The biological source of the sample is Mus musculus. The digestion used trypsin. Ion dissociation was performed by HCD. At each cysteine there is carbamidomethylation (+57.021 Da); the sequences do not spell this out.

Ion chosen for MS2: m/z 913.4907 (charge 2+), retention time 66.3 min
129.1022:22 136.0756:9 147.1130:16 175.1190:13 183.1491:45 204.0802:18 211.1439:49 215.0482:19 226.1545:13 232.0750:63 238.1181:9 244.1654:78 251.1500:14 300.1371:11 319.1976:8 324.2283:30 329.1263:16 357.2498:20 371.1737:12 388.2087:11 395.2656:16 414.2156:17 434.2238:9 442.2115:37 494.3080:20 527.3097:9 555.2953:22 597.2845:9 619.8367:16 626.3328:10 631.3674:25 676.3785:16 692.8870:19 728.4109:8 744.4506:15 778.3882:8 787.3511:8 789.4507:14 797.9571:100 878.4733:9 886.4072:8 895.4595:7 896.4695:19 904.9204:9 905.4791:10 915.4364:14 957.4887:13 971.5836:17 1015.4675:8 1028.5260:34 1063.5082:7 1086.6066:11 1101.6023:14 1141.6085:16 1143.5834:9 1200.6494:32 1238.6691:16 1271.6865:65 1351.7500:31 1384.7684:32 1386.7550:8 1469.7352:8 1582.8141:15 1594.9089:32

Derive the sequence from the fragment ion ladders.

At charge 2+, a precursor m/z of 913.4907 gives a neutral mass of 1824.967 Da.

y fragments, read from the C-terminus, starting with one water and one proton (19.018):
y1 147.1130: +128.0952 = K
y2 244.1654: +97.0524 = P
y3 357.2498: +113.0844 = L/I
y4 494.3080: +137.0582 = H
y5 631.3674: +137.0594 = H
y6 744.4506: +113.0832 = L/I
y8 971.5836: +227.1330 = a gap consistent with A + R, or L/I + N, or Q + V
y9 1086.6066: +115.0230 = D
y10 1200.6494: +114.0428 = N
y11 1271.6865: +71.0371 = A
y12 1384.7684: +113.0819 = L/I
y14 1594.9089: +210.1405 = a gap consistent with L/I + P
Mass difference, last y ion to MH+: 231.07 = a gap consistent with A + C(+57.02)

The b series goes from the N-terminus, and its starting value is a proton (1.007):
b2 232.0750: +231.0677 = a gap consistent with A + C(+57.02)
b3 329.1263: +97.0513 = P
b4 442.2115: +113.0852 = L/I
b5 555.2953: +113.0838 = L/I
b6 626.3328: +71.0375 = A
b? 1469.7352: +843.4024 = a gap that this step does not resolve
b? 1582.8141: +113.0789 = L/I
Going from the last b ion to the whole peptide (MH+ minus water): 225.15 = a gap consistent with K + P

Sequence with mass gaps: <231.0677>PLLAND<227.1330>LHHLPK. I and L are not distinguished.

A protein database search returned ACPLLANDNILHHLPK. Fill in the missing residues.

AC[+57.0215] weighs 231.068, for the gap of 231.0677.
NI weighs 227.127, for the gap of 227.1330.
The whole peptide comes to 1824.967 Da, against 1824.967 measured.

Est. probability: 0.99
Ions assigned:
* 129.10 = y1-H2O
* 147.11 = y1
* 183.15 = internal-PL-CO
* 204.08 = a2
* 211.14 = internal-PL
* 226.15 = y2-H2O
* 232.08 = b2
* 244.17 = y2
* 251.15 = internal-LH
* 324.23 = internal-PLL
* 329.13 = b3
* 357.25 = y3
* 371.17 = internal-CPL
* 388.21 = internal-LHH
* 395.27 = internal-PLLA
* 414.22 = a4
* 442.21 = b4
* 494.31 = y4
* 555.30 = b5
* 626.33 = b6
* 631.37 = y5
* 692.89 = y12(2+)
* 744.45 = y6
* 789.45 = y14-NH3(2+)
* 797.96 = y14(2+)
* 971.58 = y8
* 1086.61 = y9
* 1200.65 = y10
* 1271.69 = y11
* 1384.77 = y12
* 1469.74 = b13
* 1582.81 = b14
* 1594.91 = y14